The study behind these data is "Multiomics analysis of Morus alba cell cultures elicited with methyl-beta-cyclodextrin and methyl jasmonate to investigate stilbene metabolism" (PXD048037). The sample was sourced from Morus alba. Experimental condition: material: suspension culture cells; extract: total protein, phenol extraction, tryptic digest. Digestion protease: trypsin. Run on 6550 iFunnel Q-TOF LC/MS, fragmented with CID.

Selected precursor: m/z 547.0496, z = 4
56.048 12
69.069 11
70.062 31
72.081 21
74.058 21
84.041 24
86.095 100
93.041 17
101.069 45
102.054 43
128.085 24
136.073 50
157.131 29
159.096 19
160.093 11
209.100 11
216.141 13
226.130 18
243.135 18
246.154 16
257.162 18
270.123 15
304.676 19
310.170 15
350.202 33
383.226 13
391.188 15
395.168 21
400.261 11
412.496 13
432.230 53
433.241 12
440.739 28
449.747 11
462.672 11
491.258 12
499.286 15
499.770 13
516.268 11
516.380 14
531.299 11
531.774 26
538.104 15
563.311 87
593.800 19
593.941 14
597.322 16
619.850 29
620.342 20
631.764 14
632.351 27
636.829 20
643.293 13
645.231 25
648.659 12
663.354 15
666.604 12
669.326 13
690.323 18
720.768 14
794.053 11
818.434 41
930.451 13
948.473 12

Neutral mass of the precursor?
2184.169 Da; that is (m/z − 1.00728) times 4.

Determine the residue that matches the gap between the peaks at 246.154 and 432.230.
The distance between the peaks is 186.076, which fits the residue mass of tryptophan (W), 186.079.

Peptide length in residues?
Residue count: 19.

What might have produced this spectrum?
AHAVHPITAVQLEWSLWAR
Assignment confidence: 99%
Competing matches: none in contention

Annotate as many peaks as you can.
86.095: immonium L/I | 563.311: b11++ | 432.230: y3 | 101.069: immonium Q | 102.054: immonium E | 818.434: y6 | 70.062: immonium P | 619.850: b12++ | 440.739: b9-H2O++ | 632.351: y5 | 72.081: immonium V | 246.154: y2 | 499.286: b10++ | 930.451: y7-NH3 | 383.226: internal-PITA | 209.100: b2 | 516.268: b5 | 449.747: b9++

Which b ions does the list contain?
b2, b5, b9, b10, b11 and b12.